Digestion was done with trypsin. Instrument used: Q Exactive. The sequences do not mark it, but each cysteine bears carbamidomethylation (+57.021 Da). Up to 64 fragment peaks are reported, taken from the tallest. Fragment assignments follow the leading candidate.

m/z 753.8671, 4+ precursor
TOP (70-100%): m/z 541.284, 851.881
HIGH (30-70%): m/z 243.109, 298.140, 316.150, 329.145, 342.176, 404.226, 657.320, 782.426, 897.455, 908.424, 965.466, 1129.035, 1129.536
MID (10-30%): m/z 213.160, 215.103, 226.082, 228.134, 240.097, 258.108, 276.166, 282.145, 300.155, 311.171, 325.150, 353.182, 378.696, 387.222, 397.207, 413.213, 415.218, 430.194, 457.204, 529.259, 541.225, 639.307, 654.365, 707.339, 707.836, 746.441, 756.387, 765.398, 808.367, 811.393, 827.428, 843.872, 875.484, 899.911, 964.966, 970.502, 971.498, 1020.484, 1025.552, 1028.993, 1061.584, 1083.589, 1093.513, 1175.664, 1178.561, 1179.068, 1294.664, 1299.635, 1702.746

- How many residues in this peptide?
  Residue count: 26.

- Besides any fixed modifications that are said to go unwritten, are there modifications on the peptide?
  Modifications to report: none.

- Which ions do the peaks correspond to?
  215.103 is internal DV, 228.134 is internal QV, 240.097 is internal EQ-H2O, 243.109 is internal NQ, 258.108 is internal EQ, 276.166 is y(2), 282.145 is internal VAE-H2O, 298.140 is b(3)-H2O, 300.155 is internal VAE, 316.150 is b(3), 329.145 is internal DVN, 342.176 is internal VNQ, 387.222 is a(4), 397.207 is b(4)-H2O, 404.226 is y(3), 413.213 is internal NQVA, 415.218 is b(4), 430.194 is internal TDVN, 457.204 is internal DVNQ, 529.259 is b(5), 541.284 is y(4), 639.307 is b(6)-H2O, 654.365 is y(5), 657.320 is b(6), 707.339 is y(11)(2+), 707.836 is y(11)(2+) iso1, 756.387 is b(7), 765.398 is y(6)-NH3, 782.426 is y(6), 808.367 is y(13)(2+), 827.428 is b(8), 851.881 is y(14)(2+), 897.455 is y(7), 899.911 is y(15)-NH3(2+), 908.424 is y(15)(2+), 964.966 is y(16)(2+), 965.466 is y(16)(2+) iso1, 1020.484 is y(17)-NH3(2+), 1025.552 is y(8), 1028.993 is y(17)(2+), 1093.513 is y(18)(2+), 1129.035 is y(19)(2+), 1129.536 is y(19)(2+) iso1, 1178.561 is y(20)(2+), 1179.068 is y(20)(2+) iso1, 1702.746 is y(14)

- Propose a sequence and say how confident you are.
  * VTDVNQVAEQLLSSDNCNKDQIHQTR (99%)

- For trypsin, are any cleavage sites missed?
  After K19; 1 in total.